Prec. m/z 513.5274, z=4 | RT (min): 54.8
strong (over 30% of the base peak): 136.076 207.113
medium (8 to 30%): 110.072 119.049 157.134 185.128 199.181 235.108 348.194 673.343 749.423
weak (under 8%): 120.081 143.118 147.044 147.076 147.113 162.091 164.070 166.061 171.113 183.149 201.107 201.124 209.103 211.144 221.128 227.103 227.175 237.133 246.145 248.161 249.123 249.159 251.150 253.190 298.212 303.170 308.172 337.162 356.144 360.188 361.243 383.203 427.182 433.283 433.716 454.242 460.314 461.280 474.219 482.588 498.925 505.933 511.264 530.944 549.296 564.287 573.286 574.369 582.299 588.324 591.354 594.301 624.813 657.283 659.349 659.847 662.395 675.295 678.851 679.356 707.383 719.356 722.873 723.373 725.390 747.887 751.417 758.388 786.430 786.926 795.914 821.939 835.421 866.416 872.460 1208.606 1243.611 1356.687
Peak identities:
| m/z | ion |
|---|---|
| 147.08 | y2 +AG |
| 246.15 | y3 +V |
| 383.20 | y4 +H |
| 454.24 | y5 +A |
| 582.30 | y6 +Q |
| 719.36 | y7 +H |
| 360.19 | y7²⁺ |
| 866.42 | y8 +F |
| 433.72 | y8²⁺ |
| 1243.61 | y11 +YTL |
| 1356.69 | y12 +L |
| 678.85 | y12²⁺ |
| 795.91 | y14²⁺ +PH |
| 530.94 | y14³⁺ |
| 235.11 | b2 +YA |
| 348.19 | b3 +L |
| 461.28 | b4 +L |
| 659.35 | b17³⁺ |
| 207.11 | a2 |
| 433.28 | a4 |
| 143.12 | int. VA-CO |
| 157.13 | int. AL-CO |
| 171.11 | int. VA |
| 183.15 | int. LP-CO |
| 185.13 | int. AL |
| 199.18 | int. LL-CO |
| 209.10 | int. AH |
| 211.14 | int. LP |
| 227.18 | int. LL |
| 237.13 | int. HV |
| 251.15 | int. HL |
| 298.21 | int. ALL |
| 308.17 | int. AHV |
| 337.16 | int. HQA |
| 474.22 | int. HQAH |
| 511.26 | int. PHLY |
| 110.07 | Imm-H |
| 120.08 | Imm-F |
| 136.08 | Imm-Y |
| 679.36 | y12²⁺ 13C |
Call: YALLPHLYTLFHQAHVAG
Probability correct: 99%
Mods: none
Chemical formula: C99H143N25O23
Calculated mass: 2050.0789 Da
Intensity explained: 70%
Bond coverage: 13 of 17
Measured neutral mass: 2050.080 Da

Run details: Sampled organism(s): Homo sapiens. Fragmentation type: HCD.